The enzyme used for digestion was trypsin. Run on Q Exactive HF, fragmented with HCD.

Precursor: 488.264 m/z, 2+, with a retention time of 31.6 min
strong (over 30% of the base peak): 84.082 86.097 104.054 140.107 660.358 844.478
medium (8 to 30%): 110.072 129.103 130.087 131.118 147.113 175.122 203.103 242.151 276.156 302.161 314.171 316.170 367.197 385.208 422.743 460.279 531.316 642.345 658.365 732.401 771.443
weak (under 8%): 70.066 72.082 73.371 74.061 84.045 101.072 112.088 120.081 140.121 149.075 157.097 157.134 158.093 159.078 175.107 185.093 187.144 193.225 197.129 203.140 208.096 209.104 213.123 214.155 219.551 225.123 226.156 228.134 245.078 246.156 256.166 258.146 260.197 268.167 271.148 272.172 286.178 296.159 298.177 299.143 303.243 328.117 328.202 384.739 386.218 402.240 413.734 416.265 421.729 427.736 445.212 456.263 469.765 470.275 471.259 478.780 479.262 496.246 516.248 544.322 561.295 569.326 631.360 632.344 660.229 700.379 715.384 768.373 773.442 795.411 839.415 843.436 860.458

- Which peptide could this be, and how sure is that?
  MK[Propionyl]EAK[Propionyl]EK [0.90]

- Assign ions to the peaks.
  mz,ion
84.05,immonium E-H2O
84.08,immonium K-NH3
104.05,immonium M
129.10,y1-H2O
130.09,y1-NH3
147.11,y1
258.15,y2-H2O
276.16,y2
299.14,b2-NH3
316.17,b2
367.20,internal-K[Propionyl]EA-H2O
385.21,internal-K[Propionyl]EA
413.73,y6-H2O(2+)
422.74,y6(2+)
445.21,b3
460.28,y3
479.26,p-H2O(2+)
516.25,b4
531.32,y4
642.35,y5-H2O
660.36,y5
700.38,b5
844.48,y6

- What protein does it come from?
  Small ribosomal subunit protein eS6 (RPS6, P62753), residues 217 to 223.

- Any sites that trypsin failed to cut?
  Count: 0.